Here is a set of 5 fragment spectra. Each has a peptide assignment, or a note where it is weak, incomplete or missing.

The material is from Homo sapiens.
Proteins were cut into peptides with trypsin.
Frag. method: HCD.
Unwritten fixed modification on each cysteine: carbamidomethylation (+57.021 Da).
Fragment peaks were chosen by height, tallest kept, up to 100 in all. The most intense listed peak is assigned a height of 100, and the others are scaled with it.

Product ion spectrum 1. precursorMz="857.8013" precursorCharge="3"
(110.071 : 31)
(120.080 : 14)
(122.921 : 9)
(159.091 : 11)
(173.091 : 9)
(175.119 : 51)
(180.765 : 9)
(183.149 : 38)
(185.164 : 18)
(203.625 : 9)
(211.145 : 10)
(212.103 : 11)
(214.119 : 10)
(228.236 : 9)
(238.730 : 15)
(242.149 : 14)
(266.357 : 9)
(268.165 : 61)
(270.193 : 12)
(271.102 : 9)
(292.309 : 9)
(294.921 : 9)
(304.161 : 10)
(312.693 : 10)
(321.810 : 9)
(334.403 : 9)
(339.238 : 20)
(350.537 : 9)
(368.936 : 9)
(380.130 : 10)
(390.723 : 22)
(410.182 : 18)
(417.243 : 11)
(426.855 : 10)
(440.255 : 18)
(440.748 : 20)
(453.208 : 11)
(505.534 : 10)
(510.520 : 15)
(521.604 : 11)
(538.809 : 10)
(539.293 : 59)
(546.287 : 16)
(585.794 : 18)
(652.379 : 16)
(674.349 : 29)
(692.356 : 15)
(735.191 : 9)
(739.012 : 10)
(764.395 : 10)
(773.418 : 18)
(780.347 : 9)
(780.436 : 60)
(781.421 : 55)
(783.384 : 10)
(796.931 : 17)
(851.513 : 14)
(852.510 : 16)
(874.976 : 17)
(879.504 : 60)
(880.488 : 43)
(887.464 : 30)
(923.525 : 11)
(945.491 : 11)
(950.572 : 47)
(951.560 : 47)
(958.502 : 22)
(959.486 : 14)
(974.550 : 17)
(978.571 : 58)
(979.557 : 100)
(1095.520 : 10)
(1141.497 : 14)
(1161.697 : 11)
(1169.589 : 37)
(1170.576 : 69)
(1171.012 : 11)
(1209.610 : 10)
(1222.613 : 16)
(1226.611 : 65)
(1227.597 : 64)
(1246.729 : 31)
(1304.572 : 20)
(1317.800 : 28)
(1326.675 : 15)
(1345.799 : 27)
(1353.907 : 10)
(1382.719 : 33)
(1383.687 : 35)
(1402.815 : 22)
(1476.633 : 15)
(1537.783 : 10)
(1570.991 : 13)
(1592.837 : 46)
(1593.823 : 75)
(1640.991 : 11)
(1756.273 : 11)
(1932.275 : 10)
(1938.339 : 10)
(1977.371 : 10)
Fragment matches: 175.119 is y1; 214.119 is int(GVG); 268.165 is int(LPG); 270.193 is b2; 304.161 is y2; 417.243 is y3; 440.748 is b8 2+; 538.809 is b10 2+; 539.293 is b5; 546.287 is y4; 652.379 is b6; 674.349 is y5; 764.395 is b7-NH3; 773.418 is y6; 781.421 is b7; 796.931 is y15 2+; 880.488 is b8; 887.464 is y7; 951.560 is a9; 958.502 is y8; 979.557 is b9; 1169.589 is y10; 1226.611 is y11; 1246.729 is b12; 1345.799 is b13; 1382.719 is y13; 1402.815 is b14; 1592.837 is y15
Putative peptide: RLPGDIQ(deam)VVPIGVGPNANVQELER
Confidence: 95%

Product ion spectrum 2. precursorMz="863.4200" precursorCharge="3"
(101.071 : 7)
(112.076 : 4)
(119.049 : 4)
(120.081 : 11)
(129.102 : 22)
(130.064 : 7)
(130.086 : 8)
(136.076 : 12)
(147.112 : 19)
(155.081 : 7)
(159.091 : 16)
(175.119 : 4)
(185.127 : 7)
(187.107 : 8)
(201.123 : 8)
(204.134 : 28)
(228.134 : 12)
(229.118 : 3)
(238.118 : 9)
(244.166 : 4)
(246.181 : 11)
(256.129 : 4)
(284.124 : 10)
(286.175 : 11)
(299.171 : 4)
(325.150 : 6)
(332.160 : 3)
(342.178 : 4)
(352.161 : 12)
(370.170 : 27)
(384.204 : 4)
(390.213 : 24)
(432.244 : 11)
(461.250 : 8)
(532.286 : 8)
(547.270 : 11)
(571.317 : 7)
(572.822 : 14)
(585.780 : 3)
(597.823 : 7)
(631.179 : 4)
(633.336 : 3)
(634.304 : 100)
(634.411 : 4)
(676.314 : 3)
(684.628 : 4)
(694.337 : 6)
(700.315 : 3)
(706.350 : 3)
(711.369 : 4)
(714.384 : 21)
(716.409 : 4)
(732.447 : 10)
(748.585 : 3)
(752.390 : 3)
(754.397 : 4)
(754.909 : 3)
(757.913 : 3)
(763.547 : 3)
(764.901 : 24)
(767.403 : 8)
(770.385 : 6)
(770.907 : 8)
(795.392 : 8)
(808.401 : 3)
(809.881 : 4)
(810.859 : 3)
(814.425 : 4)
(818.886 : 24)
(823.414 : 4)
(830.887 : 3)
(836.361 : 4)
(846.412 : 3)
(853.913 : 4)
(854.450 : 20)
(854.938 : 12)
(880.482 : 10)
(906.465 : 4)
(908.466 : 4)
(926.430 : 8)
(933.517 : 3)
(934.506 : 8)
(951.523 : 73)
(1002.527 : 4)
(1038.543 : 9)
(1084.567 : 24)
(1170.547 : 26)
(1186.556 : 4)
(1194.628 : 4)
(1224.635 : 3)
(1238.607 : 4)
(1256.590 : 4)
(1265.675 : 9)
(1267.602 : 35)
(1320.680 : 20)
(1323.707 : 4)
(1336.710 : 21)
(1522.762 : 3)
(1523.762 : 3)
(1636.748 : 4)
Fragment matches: 101.071 is Imm-Q; 120.081 is Imm-F; 129.102 is y1-H2O; 130.086 is y1-NH3; 147.112 is y1; 155.081 is int(PG); 185.127 is int(LA); 201.123 is int(DL-CO); 228.134 is int(NL); 229.118 is int(DL); 238.118 is int(PGT-H2O); 246.181 is y2; 256.129 is int(PGT); 284.124 is int(PAD); 299.171 is int(NLA); 342.178 is int(PPF); 370.170 is int(PGTN); 384.204 is b7 2+; 432.244 is y4; 547.270 is y5; 585.780 is y10 2+; 634.304 is y11 2+; 694.337 is y6; 767.403 is b7; 795.392 is y7; 809.881 is y15-H2O 2+; 818.886 is y15 2+; 880.482 is b8; 926.430 is y8; 933.517 is b9-H2O; 934.506 is b9-NH3; 951.523 is b9; 1170.547 is y10; 1267.602 is y11; 1320.680 is b13; 1636.748 is y15
Putative peptide: KPADLQNLAPGTNPPFMTFDGEVK via the M+1 peak
Confidence: 90%

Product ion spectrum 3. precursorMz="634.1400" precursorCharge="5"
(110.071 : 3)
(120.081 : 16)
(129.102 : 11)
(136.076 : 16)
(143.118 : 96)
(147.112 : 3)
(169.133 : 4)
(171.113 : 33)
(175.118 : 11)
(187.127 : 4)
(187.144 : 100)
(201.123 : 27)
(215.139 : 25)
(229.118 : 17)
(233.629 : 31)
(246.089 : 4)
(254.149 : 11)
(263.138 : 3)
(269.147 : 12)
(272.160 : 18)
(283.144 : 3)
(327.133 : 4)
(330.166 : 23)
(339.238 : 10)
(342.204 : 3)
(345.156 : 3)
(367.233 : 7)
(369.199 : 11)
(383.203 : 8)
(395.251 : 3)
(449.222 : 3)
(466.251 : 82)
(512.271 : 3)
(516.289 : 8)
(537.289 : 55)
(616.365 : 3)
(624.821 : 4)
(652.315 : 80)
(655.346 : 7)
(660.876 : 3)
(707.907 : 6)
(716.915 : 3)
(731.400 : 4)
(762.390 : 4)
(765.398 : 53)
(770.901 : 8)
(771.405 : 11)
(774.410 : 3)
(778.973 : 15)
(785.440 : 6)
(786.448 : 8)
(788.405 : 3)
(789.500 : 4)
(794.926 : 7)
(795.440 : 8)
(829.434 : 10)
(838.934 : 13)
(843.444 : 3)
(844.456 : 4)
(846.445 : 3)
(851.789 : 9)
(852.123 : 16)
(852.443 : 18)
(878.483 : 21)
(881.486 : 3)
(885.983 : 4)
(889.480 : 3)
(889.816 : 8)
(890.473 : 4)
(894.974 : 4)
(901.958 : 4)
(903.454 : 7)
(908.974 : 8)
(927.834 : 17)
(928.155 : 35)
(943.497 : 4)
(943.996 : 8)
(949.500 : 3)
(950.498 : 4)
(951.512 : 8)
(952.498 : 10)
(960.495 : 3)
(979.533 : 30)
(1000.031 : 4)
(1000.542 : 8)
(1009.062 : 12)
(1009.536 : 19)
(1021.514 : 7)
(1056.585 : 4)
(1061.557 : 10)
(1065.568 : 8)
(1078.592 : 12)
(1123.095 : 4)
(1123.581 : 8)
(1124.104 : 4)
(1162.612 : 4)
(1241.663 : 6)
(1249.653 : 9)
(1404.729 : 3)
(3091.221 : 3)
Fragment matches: 110.071 is Imm-H; 120.081 is Imm-F; 136.076 is Imm-Y; 143.118 is a2; 171.113 is b2; 175.118 is y1; 187.144 is int(IT-CO); 201.123 is int(IS); 215.139 is int(IT); 229.118 is int(ID); 233.629 is y4 2+; 254.149 is b3-H2O; 263.138 is int(YV); 269.147 is y5 2+; 272.160 is b3; 327.133 is int(YY); 330.166 is int(TID); 342.204 is int(IDI); 367.233 is b4-H2O; 369.199 is y3; 383.203 is y7 2+; 449.222 is y4-NH3; 466.251 is y4; 537.289 is y5; 652.315 is y6; 765.398 is y7; 878.483 is y8; 952.498 is b25 3+; 979.533 is y9; 1078.592 is y10; 1241.663 is y11; 1249.653 is b21-NH3 2+; 1404.729 is y12
Putative peptide: GITIDISLWKFETSK(carb)YYVTIIDAPGHR
Confidence: 60%
Alternatives: GITIDISLWK(carb)FETSKYYVTIIDAPGHR, 40%
Positional isomers that this scan does not fully resolve.

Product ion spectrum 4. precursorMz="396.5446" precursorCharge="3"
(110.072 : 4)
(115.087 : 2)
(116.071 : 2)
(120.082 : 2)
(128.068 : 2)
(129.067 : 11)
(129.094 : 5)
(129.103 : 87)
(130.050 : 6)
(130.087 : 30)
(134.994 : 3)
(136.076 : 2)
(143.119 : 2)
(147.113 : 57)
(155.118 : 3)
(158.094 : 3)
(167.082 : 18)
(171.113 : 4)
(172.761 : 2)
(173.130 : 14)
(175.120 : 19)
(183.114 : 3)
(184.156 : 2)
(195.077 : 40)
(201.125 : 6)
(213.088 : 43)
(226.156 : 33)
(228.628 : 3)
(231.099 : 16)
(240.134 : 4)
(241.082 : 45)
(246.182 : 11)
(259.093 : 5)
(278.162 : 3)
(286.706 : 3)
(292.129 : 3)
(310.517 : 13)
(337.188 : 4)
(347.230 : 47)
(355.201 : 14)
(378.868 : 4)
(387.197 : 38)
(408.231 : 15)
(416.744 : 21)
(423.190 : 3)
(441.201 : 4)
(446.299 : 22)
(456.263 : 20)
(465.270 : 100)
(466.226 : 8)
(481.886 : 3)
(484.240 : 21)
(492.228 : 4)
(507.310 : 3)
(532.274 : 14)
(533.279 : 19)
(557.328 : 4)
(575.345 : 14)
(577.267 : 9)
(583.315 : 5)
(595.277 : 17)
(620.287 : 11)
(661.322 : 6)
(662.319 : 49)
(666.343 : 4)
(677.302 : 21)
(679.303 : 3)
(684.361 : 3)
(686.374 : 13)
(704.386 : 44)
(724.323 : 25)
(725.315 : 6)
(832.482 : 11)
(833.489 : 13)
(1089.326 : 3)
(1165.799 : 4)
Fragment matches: 129.103 is y1-H2O; 130.087 is y1-NH3; 147.113 is y1; 173.130 is int(VT-CO); 183.114 is int(VT-H2O); 201.125 is int(VT); 226.156 is int(PK); 231.099 is a2; 241.082 is b2-H2O; 246.182 is y2; 259.093 is b2; 310.517 is y8 3+; 337.188 is int(EPK-H2O); 347.230 is y3; 355.201 is int(EPK); 408.231 is y7-NH3 2+; 416.744 is y7 2+; 446.299 is y4; 456.263 is y8-H2O 2+; 465.270 is y8 2+; 484.240 is b4; 557.328 is y5-H2O; 575.345 is y5; 583.315 is int(PKEEV); 595.277 is b5-H2O; 684.361 is int(PKEEVT); 686.374 is y6-H2O; 704.386 is y6; 724.323 is b6-H2O; 832.482 is y7
Putative peptide: EEPKEEVTVK
Confidence: 99%

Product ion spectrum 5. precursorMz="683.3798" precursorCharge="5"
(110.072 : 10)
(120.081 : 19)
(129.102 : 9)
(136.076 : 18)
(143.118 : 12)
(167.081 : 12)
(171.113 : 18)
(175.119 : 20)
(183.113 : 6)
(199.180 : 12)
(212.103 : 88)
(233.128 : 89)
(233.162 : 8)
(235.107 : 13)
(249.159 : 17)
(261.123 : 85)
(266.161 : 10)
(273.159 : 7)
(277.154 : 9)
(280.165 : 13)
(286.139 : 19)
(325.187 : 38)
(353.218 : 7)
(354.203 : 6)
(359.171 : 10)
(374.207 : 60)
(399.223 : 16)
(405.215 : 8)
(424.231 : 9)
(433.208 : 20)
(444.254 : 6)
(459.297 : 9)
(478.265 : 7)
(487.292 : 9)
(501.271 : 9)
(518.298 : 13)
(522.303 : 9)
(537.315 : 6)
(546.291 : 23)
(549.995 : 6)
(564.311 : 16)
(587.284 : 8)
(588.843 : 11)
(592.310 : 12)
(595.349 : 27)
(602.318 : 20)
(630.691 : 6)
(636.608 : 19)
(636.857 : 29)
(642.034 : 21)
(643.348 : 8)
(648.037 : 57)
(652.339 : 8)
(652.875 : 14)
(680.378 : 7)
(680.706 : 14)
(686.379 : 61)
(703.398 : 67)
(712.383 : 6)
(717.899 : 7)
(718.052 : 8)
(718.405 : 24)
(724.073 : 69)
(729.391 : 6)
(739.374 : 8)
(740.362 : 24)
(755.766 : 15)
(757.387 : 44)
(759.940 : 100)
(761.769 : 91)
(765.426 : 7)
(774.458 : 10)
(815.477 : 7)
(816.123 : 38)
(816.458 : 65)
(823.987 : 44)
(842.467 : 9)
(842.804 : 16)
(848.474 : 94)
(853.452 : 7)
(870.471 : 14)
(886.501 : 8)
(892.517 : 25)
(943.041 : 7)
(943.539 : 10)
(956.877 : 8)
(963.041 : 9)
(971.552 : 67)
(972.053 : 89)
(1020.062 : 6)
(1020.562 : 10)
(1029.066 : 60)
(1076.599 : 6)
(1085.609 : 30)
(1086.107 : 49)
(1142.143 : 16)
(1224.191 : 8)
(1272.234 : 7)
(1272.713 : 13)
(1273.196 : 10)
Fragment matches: 110.072 is Imm-H; 120.081 is Imm-F; 136.076 is Imm-Y; 143.118 is a2; 171.113 is b2; 175.119 is y1; 212.103 is int(PN); 233.128 is int(PY-CO); 249.159 is int(YL-CO); 261.123 is int(PY); 266.161 is int(HK); 277.154 is int(YL); 286.139 is int(GLD); 325.187 is int(PNL); 359.171 is int(FPN); 374.207 is int(LPY); 399.223 is b4; 424.231 is int(GTHK); 433.208 is int(GLDF); 487.292 is int(LPYL); 518.298 is a5; 522.303 is y4; 546.291 is b5; 588.843 is y10 2+; 595.349 is y15 3+; 602.318 is int(PYLID); 643.348 is b6; 648.037 is y17 3+; 652.875 is y11 2+; 686.379 is y18 3+; 703.398 is y12 2+; 724.073 is y19 3+; 729.391 is a7; 739.374 is b7-H2O; 740.362 is b7-NH3; 757.387 is b7; 759.940 is y13 2+; 761.769 is y20 3+; 774.458 is y6-NH3; 815.477 is y14-NH3 2+; 816.123 is y21 3+; 816.458 is y21 3+ iso1; 823.987 is y14 2+; 848.474 is y22 3+; 853.452 is b8-NH3; 870.471 is b8; 892.517 is y15 2+; 943.041 is y16 2+; 943.539 is y16 2+ iso1; 963.041 is y17-NH3 2+; 971.552 is y17 2+; 972.053 is y17 2+ iso1; 1020.062 is y18-H2O 2+; 1020.562 is y18-H2O 2+ iso1; 1029.066 is y18 2+; 1076.599 is y19-H2O 2+; 1085.609 is y19 2+; 1086.107 is y19 2+ iso1; 1142.143 is y20 2+
Putative peptide: LGLDFPNLPYLIDGTHKITQSNAILRYIAR
Confidence: 99%